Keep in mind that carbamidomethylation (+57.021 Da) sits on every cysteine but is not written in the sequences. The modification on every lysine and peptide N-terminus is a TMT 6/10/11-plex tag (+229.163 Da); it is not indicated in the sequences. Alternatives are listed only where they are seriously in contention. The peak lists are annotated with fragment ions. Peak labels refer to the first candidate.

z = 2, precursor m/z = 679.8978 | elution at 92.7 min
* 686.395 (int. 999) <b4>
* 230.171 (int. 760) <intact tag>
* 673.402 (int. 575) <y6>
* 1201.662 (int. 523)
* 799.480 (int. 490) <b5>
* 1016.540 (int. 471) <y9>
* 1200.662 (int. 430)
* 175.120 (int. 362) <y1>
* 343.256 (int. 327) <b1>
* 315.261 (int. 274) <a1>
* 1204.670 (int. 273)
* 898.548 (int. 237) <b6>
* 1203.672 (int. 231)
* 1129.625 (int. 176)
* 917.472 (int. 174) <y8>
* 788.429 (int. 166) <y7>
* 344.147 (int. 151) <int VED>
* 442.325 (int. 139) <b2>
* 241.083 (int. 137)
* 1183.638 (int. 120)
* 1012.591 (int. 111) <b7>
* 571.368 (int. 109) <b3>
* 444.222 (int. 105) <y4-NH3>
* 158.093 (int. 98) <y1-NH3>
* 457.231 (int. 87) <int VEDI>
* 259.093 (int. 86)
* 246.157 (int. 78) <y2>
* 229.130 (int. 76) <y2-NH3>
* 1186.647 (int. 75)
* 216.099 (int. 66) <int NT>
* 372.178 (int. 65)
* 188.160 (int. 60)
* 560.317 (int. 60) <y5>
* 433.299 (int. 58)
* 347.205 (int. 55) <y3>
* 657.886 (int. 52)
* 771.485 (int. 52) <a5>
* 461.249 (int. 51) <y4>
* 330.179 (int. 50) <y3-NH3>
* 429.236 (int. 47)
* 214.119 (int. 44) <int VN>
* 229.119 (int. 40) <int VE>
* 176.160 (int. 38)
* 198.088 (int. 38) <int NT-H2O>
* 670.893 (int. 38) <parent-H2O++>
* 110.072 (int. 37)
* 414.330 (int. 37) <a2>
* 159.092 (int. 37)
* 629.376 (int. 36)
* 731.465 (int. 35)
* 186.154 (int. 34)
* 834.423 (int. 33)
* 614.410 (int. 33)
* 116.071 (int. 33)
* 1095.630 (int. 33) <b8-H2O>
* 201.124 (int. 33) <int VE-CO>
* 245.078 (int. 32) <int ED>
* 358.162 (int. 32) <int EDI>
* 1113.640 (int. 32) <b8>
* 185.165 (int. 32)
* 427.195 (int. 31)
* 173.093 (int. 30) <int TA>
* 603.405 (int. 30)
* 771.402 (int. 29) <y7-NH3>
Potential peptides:
#1 IVEDIVNTAR (confidence 99%)
PTMs: only the fixed ones
Elemental formula: C56[13C]4H104N15[15N]O19
Theoretical neutral mass: 1357.7768 Da
Intensity explained: 70%
Cleavages seen: 9 of 9
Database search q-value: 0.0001
Source protein: L-aspartate oxidase (Dhaf_0157, B8FZE2)
Species: Desulfitobacterium hafniense
Measured neutral mass: 1357.781 Da

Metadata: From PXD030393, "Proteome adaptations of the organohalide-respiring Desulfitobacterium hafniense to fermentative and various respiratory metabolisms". The sample material stems from Desulfitobacterium hafniense DCB-2. Experimental condition: strain: DCB-2; material: cells; extract: OFF-Gel peptide fraction; fraction: 01. Digestion: trypsin. Spectra were recorded on Orbitrap Fusion Lumos using HCD fragmentation.